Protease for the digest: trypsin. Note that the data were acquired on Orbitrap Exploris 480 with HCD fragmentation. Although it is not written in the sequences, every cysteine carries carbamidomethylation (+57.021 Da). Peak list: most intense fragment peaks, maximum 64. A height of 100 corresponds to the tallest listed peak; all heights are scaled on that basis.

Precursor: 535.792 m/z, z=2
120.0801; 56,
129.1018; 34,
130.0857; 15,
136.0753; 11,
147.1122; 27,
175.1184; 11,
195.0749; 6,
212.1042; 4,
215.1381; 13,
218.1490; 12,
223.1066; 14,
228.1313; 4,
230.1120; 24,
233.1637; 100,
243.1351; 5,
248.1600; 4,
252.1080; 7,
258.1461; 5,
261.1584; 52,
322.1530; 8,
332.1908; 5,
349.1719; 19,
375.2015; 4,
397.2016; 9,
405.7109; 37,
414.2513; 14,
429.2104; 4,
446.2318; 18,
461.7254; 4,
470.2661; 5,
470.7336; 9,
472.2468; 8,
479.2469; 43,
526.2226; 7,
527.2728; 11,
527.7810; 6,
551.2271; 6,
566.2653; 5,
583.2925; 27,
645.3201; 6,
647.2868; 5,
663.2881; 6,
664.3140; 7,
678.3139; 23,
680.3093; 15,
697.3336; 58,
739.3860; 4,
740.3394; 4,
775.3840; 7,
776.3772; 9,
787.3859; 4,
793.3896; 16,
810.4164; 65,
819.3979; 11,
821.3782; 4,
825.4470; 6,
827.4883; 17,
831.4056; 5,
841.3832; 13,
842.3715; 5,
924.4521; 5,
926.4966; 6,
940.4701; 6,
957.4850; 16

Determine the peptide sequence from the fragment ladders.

The 2+ precursor ion, m/z 535.792, has neutral mass 1069.569 Da.

In the y series, reading runs from the C-terminus and begins at water plus a proton (19.018):
y1 147.1122: +128.0944 = K
y2 218.1490: +71.0368 = A
y3 332.1908: +114.0418 = N
y4 446.2318: +114.0410 = N
y5 583.2925: +137.0607 = H
y6 697.3336: +114.0411 = N
y7 810.4164: +113.0828 = L/I
y8 957.4850: +147.0686 = F
Remaining mass between the last y ion and MH+: 113.09 = L/I

The b series goes from the N-terminus, and its starting value is a proton (1.007):
b2 261.1584: +260.1511 = a mass that would fit F + L/I
b 739.3860: +478.2276 = a gap of unknown composition
End of the b ladder to MH+ - H2O: 313.18 = a gap of unknown composition

The peptide matched here is LFINHNNAK; its mass is calculated as 1069.567 Da. These steps cannot tell L from I.

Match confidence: 99%
Identified fragments:
ion	m/z
immonium F	120.0801
y1-H2O	129.1018
y1-NH3	130.0857
y1	147.1122
y2	218.1490
internal IN	228.1313
a2	233.1637
internal NH	252.1080
b2	261.1584
y3	332.1908
y6²⁺	349.1719
internal FIN	375.2015
y7-NH3²⁺	397.2016
y7²⁺	405.7109
y4-NH3	429.2104
y4	446.2318
y8-NH3²⁺	470.7336
y8²⁺	479.2469
precursor-NH3²⁺	527.2728
y5-NH3	566.2653
y5	583.2925
y6-NH3	680.3093
y6	697.3336
b6	739.3860
y7-NH3	793.3896
y7	810.4164
y8	957.4850